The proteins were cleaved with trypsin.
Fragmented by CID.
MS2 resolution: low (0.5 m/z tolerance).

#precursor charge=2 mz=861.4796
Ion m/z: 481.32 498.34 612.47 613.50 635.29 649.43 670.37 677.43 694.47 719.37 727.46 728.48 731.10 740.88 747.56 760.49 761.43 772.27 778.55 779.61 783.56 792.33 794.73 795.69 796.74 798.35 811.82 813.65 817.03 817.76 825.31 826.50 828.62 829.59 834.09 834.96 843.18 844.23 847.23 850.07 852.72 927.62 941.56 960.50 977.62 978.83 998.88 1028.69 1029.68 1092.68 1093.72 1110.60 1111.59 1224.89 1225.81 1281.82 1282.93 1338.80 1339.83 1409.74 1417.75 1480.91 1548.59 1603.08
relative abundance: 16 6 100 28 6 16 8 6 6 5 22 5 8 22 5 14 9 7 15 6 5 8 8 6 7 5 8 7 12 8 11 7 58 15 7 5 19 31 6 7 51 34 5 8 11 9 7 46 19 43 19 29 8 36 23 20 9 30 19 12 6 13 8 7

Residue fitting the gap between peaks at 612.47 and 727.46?
The gap amounts to 114.99; the matching residue is aspartate (D) at residue mass 115.03.

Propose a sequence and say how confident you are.
QIAAGGPVTVTDPNIIR
Confidence: 99%
Not ruled out: none in contention

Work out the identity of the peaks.
y5 at 612.47, y6 at 727.46, y7 at 828.62, y8 at 927.62, y9 at 1028.69, y11 at 1224.89, y12 at 1281.82, y13 at 1338.80, y14 at 1409.74, y15 at 1480.91, y15++ at 740.88, b6 at 498.34, b8 at 694.47, b12 at 1110.60, b6-NH3 at 481.32, b8-NH3 at 677.43, b9-NH3 at 778.55, b11-H2O at 977.62, b12-H2O at 1092.68, b15-NH3 at 1417.75, p-H2O++ at 852.72, y5 isotope at 613.50, y6 isotope at 728.48, b9-NH3 isotope at 779.61, y7 isotope at 829.59, y9 isotope at 1029.68, b12-H2O isotope at 1093.72, b12 isotope at 1111.59, y11 isotope at 1225.81, y12 isotope at 1282.93, y13 isotope at 1339.83

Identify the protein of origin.
NDP-sugar epimerase, includes UDP-GlcNAc-inverting 4,6-dehydratase FlaA1 and capsular polysaccharide biosynthesis protein EpsC (SAMN02745229_01352, A0A1M5XVI3, Butyrivibrio fibrisolvens), residues 476 to 492.

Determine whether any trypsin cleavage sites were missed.
Missed cleavages: none.